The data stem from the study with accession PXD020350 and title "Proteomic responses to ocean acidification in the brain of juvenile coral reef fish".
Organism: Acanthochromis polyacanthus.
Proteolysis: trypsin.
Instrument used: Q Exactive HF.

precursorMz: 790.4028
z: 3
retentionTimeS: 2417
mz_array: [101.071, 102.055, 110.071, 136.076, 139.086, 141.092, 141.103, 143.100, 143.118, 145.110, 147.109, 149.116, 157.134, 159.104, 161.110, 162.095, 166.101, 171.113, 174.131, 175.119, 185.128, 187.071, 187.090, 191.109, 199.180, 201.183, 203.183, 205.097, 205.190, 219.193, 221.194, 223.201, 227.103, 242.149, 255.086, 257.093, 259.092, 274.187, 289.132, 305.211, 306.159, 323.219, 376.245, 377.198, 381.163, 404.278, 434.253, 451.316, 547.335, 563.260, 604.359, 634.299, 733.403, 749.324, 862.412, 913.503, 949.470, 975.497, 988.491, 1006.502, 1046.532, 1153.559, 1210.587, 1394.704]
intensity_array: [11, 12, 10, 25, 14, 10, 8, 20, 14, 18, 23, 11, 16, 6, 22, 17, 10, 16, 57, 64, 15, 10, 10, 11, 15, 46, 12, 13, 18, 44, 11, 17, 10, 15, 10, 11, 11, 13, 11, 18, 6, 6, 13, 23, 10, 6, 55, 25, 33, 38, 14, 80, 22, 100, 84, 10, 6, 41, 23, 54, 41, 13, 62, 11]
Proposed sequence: [iTRAQ8plex]-ELGEESGFGLALIDAGEAMR (secure)
PTMs: an iTRAQ 8-plex tag on the N-terminus
Molecular formula: C95[13C]7H165N26[15N]O35S
Error: -0.9 ppm
Backbone bonds with an ion: 17 of 19
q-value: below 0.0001
Precursor neutral mass: 2368.187 Da
Peak labels: immonium E 102.055, int(LG-CO) 143.118, int(LA-CO) 157.134, int(LG) 171.113, y_1 175.119, int(LA) 185.128, int(GE) 187.071, int(GF) 205.097, int(GLA) 242.149, int(EE) 259.092, y_2-NH3 289.132, tag ion 305.211, y_2 306.159, y_3 377.198, b_1 434.253, b_2 547.335, y_5 563.260, b_3 604.359, y_6 634.299, b_4 733.403, y_7 749.324, y_8 862.412, b_6 949.470, y_9 975.497, b_7-H2O 988.491, b_7 1006.502, y_10 1046.532, b_8 1153.559, b_9 1210.587, b_11 1394.704